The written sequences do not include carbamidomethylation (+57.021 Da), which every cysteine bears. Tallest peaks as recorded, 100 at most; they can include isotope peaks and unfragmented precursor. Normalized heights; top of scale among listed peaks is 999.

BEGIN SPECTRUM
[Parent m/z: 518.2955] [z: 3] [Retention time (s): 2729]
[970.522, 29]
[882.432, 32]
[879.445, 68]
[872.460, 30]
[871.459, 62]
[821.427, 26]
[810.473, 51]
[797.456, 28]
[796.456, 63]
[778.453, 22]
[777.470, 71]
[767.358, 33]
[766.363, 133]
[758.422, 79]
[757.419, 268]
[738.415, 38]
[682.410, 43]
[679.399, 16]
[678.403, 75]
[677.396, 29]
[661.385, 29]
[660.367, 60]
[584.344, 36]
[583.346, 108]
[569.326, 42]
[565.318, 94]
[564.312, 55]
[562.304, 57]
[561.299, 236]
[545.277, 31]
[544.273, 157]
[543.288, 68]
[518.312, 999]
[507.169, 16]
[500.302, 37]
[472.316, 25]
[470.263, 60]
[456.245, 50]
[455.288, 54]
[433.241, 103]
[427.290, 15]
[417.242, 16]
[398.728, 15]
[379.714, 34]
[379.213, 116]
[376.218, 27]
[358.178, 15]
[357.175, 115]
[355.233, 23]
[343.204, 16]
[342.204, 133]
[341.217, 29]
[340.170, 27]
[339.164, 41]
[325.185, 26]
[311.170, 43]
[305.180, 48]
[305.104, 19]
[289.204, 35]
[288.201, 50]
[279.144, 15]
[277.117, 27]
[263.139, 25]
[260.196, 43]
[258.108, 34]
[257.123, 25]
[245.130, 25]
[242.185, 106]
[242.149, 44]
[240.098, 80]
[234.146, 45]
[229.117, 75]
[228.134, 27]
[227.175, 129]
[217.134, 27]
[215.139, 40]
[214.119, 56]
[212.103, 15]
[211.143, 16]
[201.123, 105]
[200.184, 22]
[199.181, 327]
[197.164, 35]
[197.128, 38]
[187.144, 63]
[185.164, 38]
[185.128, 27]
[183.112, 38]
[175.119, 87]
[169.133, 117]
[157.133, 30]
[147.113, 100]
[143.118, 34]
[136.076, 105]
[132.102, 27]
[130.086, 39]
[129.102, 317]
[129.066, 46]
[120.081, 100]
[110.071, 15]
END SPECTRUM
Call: IIDLQVNPVQGAASK
Estimated probability: 99%
Close rivals: none found
Modified residues: none
Chemical formula: C68H117N19O22
Precursor error: +1.7 ppm
Matched intensity: 47%
Cleavages seen: 13 of 14
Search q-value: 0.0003
From protein: Cytochrome c oxidase subunit 4 (PSYICH_LOCUS10883, A0A9P0D333)
Location: 156-170
Species: Psylliodes chrysocephalus
Measured neutral mass: 1551.865 Da
Residues whose order the peaks leave open: none
Peak annotations: {"129.102": "y1-18", "130.086": "y1-17", "147.113": "y1", "199.181": "a2", "200.184": "a2 M+1", "227.175": "b2", "234.146": "y2", "257.123": "internal QGA", "305.180": "y3", "311.170": "internal VNP", "325.185": "internal PVQ", "341.217": "internal LQV", "342.204": "b3", "343.204": "b3 M+1", "357.175": "internal DLQ", "358.178": "internal DLQ M+1", "376.218": "y4", "379.213": "y8^2", "379.714": "y8^2 M+1", "427.290": "a4", "433.241": "y5", "455.288": "b4", "456.245": "internal DLQV", "470.263": "internal IDLQ", "543.288": "y6-18", "544.273": "y6-17", "545.277": "y6-17 M+1", "561.299": "y6", "562.304": "y6 M+1", "583.346": "b5", "584.344": "b5 M+1", "660.367": "y7", "682.410": "b6", "757.419": "y8", "758.422": "y8 M+1", "778.453": "b7-18", "796.456": "b7", "797.456": "b7 M+1", "871.459": "y9", "872.460": "y9 M+1", "970.522": "y10"}

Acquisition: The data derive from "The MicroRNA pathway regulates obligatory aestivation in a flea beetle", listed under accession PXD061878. This sample is of Psylliodes chrysocephalus origin. Sample conditions: material: whole body, adult females (pool of 4). The enzyme used for digestion was trypsin. Acquisition: HCD on Q Exactive.